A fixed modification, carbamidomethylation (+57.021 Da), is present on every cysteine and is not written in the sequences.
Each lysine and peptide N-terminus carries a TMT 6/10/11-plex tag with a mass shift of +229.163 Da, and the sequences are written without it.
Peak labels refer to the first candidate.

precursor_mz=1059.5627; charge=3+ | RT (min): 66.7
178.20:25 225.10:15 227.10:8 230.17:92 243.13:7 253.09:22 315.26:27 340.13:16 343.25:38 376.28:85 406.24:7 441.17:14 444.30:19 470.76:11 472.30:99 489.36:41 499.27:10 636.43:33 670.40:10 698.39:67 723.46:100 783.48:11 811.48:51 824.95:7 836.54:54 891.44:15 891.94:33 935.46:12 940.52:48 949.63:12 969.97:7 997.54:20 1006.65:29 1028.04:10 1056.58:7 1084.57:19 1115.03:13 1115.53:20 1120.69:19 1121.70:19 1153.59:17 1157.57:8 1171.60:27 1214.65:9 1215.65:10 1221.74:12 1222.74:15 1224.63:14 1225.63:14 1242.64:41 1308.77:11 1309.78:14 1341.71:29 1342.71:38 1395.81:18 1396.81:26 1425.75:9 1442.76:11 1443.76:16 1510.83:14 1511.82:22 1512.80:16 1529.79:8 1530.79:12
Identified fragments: 225.10 internal SH, 227.10 internal EP, 230.17 whole tag, 243.13 internal EL, 253.09 internal HD, 315.26 a1, 340.13 internal SHD, 343.25 b1, 376.28 y1, 441.17 internal TSHD, 444.30 a2, 472.30 b2, 489.36 y2, 636.43 y3, 670.40 a4, 698.39 b4, 723.46 y4, 783.48 a5, 811.48 b5, 836.54 y5, 891.44 b15(2+), 940.52 b6, 949.63 y6, 997.54 b7, 1006.65 y7, 1056.58 a8, 1084.57 b8, 1120.69 y8, 1121.70 y8 isotope, 1153.59 b9-H2O, 1171.60 b9, 1214.65 a10, 1215.65 a10 isotope, 1221.74 y9, 1222.74 y9 isotope, 1224.63 b10-H2O, 1225.63 b10-H2O isotope, 1242.64 b10, 1308.77 y10, 1309.78 y10 isotope, 1341.71 b11, 1342.71 b11 isotope, 1395.81 y11, 1396.81 y11 isotope, 1442.76 b12, 1443.76 b12 isotope, 1510.83 y12, 1511.82 y12 isotope, 1529.79 b13, 1530.79 b13 isotope
First choice: IEPELEGSSAVTSHDSSTNGLISFIK
Assignment confidence: near certain, 99%
Mods: only the fixed ones | Formula: C133[13C]8H228N32[15N]2O48 | Calculated monoisotopic mass: 3175.6654 Da | Mass error: +0.3 ppm | Share of listed intensity explained: 88% | Measured neutral mass: 3175.666 Da | Residues whose order the peaks leave open: P3-E4

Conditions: This one is from Mus musculus. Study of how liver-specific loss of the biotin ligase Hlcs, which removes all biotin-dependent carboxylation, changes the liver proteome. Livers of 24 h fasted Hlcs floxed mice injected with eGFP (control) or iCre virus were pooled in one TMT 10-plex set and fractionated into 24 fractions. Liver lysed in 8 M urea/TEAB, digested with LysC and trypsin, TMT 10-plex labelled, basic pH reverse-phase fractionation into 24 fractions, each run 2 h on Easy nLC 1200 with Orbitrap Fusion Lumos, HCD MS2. The sample: run type: fraction series; material: liver; genotype: Hlcs floxed; time: 24 h fasted; tmt mix: eGFP-injected control and iCre-injected Hlcs liver knockout; fraction: 4. Cleaved with trypsin. Acquisition: HCD on Orbitrap Fusion Lumos.